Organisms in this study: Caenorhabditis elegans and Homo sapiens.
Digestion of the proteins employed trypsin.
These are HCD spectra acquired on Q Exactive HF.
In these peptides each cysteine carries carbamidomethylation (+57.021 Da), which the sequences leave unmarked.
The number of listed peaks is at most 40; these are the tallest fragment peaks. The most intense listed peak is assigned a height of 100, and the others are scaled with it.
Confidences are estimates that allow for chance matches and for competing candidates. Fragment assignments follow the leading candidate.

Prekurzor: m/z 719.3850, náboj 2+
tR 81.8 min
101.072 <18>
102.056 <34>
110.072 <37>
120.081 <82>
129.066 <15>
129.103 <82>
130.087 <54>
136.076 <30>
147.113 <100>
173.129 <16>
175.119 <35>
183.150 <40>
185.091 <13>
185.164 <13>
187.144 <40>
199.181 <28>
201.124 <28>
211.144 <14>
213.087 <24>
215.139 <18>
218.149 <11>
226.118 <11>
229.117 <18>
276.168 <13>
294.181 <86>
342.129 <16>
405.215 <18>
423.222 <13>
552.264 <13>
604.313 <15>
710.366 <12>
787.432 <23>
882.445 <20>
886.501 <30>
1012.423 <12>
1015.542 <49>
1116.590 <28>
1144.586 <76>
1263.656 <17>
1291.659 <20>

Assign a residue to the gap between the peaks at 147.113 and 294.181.
The residue mass of phenylalanine (F) is 147.068, which matches the gap of 147.068.

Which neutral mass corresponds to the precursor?
(m/z − 1.00728) × 2 = 1436.755 Da.

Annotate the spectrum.
147.113 = y1 +K | 294.181 = y2 +F | 423.222 = y3 +E | 552.264 = y4 +E | 201.124 = b2 +IS | 787.432 = b7 | 886.501 = b8 +V | 1015.542 = b9 +E | 1144.586 = b10 +E | 1291.659 = b11 +F | 129.103 = y1-H2O | 130.087 = y1-NH3 | 405.215 = y3-H2O | 173.129 = a2 | 1116.590 = a10 | 1263.656 = a11 | 187.144 = internal-TL-CO | 215.139 = internal-TL | 229.117 = internal-VE | 102.056 = imm. E | 120.081 = imm. F

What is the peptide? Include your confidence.
  ISDRTTLVEEFK (prob. 99%)